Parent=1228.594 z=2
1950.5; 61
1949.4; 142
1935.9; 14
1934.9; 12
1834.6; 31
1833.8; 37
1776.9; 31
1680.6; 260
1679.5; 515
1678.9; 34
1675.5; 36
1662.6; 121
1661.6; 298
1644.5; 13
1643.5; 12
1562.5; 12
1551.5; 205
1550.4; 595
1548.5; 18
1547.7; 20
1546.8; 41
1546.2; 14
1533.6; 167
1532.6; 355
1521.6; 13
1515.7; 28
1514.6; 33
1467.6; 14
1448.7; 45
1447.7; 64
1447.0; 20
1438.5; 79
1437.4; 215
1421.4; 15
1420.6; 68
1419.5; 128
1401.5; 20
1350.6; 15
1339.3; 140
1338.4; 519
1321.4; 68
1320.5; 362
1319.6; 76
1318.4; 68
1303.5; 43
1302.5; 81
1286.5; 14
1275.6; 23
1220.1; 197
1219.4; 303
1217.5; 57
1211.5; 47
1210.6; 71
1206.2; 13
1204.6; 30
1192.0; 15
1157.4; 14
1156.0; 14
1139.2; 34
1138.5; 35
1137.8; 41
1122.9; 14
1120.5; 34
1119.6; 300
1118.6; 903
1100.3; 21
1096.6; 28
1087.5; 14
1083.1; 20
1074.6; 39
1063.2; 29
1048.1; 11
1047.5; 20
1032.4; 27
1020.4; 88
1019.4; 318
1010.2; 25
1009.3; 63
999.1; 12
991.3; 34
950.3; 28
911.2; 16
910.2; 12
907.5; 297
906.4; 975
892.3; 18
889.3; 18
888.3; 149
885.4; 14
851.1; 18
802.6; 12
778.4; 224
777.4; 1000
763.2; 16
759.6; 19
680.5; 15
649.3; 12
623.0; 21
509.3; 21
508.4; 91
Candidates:
1. YTEQTGTEVETVVIEPGDYPTK (99%)
Formula: C108H166N24O41; Calculated mass: 2455.1642 Da; Matched intensity: 82%; Bonds covered: 10 of 21; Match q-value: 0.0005; Protein's organism: Butyrivibrio fibrisolvens; Precursor neutral mass: 2455.173 Da; Order not shown by the fragments: Y1-T2, E3-E8, P16-D18, Y19-K22
Ion assignments: 508.4 y4; 777.4 y7; 906.4 y8; 1019.4 y9; 1118.6 y10; 1217.5 y11; 1318.4 y12; 1447.7 y13; 1546.8 y14; 1096.6 y20^2; 1009.3 b9; 1138.5 b10; 1338.4 b12; 1437.4 b13; 1550.4 b14; 1679.5 b15; 888.3 y8-H2O; 991.3 b9-H2O; 1320.5 b12-H2O; 1419.5 b13-H2O; 1532.6 b14-H2O; 1661.6 b15-H2O; 1219.4 parent-H2O^2; 509.3 y4+i; 778.4 y7+i; 907.5 y8+i; 1010.2 b9+i; 1020.4 y9+i; 1119.6 y10+i; 1339.3 b12+i; 1438.5 b13+i; 1448.7 y13+i; 1533.6 b14-H2O+i; 1547.7 y14+i; 1551.5 b14+i; 1662.6 b15-H2O+i; 1680.6 b15+i

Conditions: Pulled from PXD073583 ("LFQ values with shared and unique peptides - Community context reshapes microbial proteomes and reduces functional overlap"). Sample details: medium: YCFA medium. The protease here was trypsin. Fragmentation: CID. Fragment m/z values are accurate only to about 0.5.